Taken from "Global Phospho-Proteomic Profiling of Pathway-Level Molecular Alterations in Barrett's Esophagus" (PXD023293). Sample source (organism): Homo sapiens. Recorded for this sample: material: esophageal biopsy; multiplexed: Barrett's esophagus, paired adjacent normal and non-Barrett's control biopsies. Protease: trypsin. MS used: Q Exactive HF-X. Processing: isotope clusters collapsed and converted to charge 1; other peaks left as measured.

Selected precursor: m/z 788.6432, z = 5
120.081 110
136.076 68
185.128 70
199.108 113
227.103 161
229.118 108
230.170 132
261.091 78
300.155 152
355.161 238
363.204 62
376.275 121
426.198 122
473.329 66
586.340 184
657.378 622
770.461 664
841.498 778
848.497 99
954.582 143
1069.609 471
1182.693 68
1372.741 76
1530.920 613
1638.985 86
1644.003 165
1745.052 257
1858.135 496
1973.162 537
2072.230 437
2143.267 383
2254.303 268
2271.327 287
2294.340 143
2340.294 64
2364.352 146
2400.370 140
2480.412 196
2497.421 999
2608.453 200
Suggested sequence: (tmt)-NLEALALDLMEPEQAVDLTLPK(tmt)VEAMNK(tmt)R, 99%
Mods: a TMT 6/10/11-plex tag on the N-terminus, a TMT 6/10/11-plex tag on K22 and a TMT 6/10/11-plex tag on K28
Error: -0.8 ppm
Matched intensity: 91%
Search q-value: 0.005
Source protein: X-ray repair cross-complementing protein 6 (XRCC6, P12956)
Organism: Homo sapiens
Order not fixed by the main ion series: N1-E3, M10-E11, P21-E24, A25-R29
What each peak is:
185.13 → internal AL
199.11 → internal EP-CO
227.10 → internal EP
229.12 → internal LD
230.17 → cleaved tag
261.09 → internal ME
300.16 → internal ALD
355.16 → internal PEQ
426.20 → internal PEQA
586.34 → b3
657.38 → b4
770.46 → b5
841.50 → b6
848.50 → y5
954.58 → b7
1069.61 → b8
1182.69 → b9
1530.92 → y9
1644.00 → y10
1745.05 → y11
1858.14 → y12
1973.16 → y13
2072.23 → y14
2143.27 → y15
2254.30 → y16-NH3
2271.33 → y16
2400.37 → y17
2480.41 → y18-NH3
2497.42 → y18
2608.45 → y19-H2O